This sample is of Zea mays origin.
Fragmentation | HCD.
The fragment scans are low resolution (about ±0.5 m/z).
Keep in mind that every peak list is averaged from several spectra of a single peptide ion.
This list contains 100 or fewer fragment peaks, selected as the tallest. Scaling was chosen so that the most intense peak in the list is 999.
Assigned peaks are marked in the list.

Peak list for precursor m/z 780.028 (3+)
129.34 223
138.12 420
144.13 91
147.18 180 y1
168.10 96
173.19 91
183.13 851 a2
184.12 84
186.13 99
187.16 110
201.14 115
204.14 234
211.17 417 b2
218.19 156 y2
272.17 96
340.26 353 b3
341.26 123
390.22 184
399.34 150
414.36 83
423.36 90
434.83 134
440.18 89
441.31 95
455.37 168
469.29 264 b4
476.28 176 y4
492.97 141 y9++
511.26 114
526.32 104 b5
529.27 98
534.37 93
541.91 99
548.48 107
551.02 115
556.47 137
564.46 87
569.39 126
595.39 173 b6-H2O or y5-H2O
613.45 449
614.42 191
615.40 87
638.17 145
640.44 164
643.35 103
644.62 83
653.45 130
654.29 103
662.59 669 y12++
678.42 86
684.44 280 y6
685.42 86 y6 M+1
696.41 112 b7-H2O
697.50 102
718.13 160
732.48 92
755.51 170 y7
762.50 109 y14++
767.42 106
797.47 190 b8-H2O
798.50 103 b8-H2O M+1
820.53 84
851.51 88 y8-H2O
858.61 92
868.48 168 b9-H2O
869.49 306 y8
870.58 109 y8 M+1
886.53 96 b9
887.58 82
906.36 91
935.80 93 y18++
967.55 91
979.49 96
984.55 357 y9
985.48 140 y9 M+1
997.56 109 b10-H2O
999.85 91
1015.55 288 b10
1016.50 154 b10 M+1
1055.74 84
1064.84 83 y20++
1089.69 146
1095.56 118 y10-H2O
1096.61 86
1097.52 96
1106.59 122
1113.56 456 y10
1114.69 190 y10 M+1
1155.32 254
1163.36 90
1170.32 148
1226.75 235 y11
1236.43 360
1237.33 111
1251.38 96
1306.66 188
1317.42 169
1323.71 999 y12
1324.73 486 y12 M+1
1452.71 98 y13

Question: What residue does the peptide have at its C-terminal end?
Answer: Lysine (K)

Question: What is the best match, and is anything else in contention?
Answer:
* PLEEGSTTAEPLEDNAAHEEAK (confidence 99%)

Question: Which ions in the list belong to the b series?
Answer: b2, b3, b4, b5, b9 and b10.

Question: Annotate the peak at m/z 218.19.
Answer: The peak at m/z 218.19 belongs to y2, i.e. the last 2 residues (AK), charge 1+.

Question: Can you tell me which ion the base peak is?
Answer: m/z 1323.71 is identified as y12, representing the last 12 residues (PLEDNAAHEEAK), charge 1+.

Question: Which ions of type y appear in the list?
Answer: y1, y2, y4, y6, y7, y8, y9, y10, y11, y12, y13, y14, y18 and y20.